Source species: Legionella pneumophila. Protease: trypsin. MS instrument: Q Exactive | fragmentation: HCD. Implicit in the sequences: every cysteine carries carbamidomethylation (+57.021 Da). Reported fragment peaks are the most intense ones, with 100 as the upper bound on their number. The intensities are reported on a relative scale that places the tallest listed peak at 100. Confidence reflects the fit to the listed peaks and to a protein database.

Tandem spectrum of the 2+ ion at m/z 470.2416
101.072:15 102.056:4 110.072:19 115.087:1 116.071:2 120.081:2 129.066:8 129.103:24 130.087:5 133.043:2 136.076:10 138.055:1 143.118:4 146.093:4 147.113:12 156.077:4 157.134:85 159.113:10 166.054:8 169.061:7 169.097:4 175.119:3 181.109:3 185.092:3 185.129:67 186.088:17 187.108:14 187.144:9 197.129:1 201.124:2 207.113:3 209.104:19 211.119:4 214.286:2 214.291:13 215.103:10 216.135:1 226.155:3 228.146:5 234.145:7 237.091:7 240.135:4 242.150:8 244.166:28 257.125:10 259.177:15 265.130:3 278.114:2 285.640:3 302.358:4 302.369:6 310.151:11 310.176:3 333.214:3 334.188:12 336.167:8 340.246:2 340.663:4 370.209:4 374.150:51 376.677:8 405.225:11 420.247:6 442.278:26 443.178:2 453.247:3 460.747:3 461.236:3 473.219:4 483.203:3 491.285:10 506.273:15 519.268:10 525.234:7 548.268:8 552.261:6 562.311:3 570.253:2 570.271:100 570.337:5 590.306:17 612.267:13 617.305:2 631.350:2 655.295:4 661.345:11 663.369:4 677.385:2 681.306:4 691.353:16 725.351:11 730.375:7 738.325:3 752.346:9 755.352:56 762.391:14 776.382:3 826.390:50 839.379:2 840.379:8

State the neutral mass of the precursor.
Neutral mass: 938.469 Da; formula: (m/z − 1.00728) × 2.

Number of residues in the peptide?
9 residues in total.

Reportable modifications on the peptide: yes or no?
Yep: oxidation on M9.

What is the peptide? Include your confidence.
IAGQPVHAM(+15.99)
Estimated confidence: 0.99
Lower-ranked matches: none in contention

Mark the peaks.
y5 570.271
a2 157.134
b2 185.129
y7 755.352
y3 374.150
y8 826.390
immonium H 110.072
int(HA) 209.104
int(GQ) 186.088
y7-CH4SO 691.353
y5-CH4SO 506.273
immonium Q 101.072
y8-CH4SO 762.391
int(PVH) 334.188
y3-CH4SO 310.151
int(PVHA) 405.225
int(AGQ) 257.125
y1 166.054
b3 242.150
int(AG) 129.066
y2 237.091
y4 473.219
y6-NH3 681.306
b4 370.209
y1-CH4SO 102.056
p-H2O^2 461.236
y5^2 285.640
y7-NH3 738.325
int(HA-CO) 181.109
int(PV) 197.129

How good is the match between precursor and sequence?
Since the calculated m/z is 470.2395, the error works out to +4.5 ppm.

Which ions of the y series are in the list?
y1, y2, y3, y4, y5, y7 and y8.

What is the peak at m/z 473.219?
The m/z 473.219 peak is y4, meaning the last 4 residues (VHAM), charge 1+.

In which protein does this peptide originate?
Dihydroorotate dehydrogenase (quinone) (pyrD, Q5ZUH7), residues 36 to 44.